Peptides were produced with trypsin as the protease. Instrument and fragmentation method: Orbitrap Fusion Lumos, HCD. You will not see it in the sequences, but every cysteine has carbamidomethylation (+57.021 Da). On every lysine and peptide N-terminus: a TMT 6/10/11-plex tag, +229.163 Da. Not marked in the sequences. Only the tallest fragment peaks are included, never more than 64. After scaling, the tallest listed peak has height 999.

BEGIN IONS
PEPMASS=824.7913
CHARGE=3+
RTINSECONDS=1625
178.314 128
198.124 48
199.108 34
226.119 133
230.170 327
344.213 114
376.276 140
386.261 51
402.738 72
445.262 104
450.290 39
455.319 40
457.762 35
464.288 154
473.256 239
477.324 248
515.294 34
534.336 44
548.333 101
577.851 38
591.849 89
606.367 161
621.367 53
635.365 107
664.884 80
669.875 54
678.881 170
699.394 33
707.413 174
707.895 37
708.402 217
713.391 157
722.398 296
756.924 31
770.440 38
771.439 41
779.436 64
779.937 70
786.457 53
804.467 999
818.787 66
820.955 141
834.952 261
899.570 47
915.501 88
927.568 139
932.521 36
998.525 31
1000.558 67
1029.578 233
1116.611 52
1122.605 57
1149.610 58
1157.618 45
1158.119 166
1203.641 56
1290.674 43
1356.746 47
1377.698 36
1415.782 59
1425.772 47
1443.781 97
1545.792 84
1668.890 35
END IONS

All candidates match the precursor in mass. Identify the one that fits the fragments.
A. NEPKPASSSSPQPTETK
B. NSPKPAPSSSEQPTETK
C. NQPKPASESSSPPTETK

Option A: NEPKPASSSSPQPTETK. b and y ions matched: 29 for A, 11 for B and 11 for C.

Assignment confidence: very strong
Annotation:
  376.276 y1
  477.324 y2
  606.367 y3
  707.413 y4
  804.467 y5
  402.738 y5(2+)
  932.521 y6
  1029.578 y7
  515.294 y7(2+)
  1116.611 y8
  1203.641 y9
  1290.674 y10
  1377.698 y11
  1545.792 y13
  1000.558 y15(2+)
  344.213 b1
  473.256 b2
  927.568 b4
  464.288 b4(2+)
  548.333 b6(2+)
  591.849 b7(2+)
  635.365 b8(2+)
  1356.746 b9
  678.881 b9(2+)
  1443.781 b10
  722.398 b10(2+)
  1668.890 b12
  834.952 b12(2+)
  998.525 b15(2+)
  786.457 y5-18
  915.501 y6-17
  457.762 y6-18(2+)
  669.875 b9-18(2+)
  1425.772 b10-18
  713.391 b10-18(2+)
  445.262 a2
  899.570 a4
  1415.782 a10
  818.787 precursor-18(3+)
  198.124 internal-PQ-28
  199.108 internal-PT
  226.119 internal-PQ
  455.319 internal-PK
  230.170 whole tag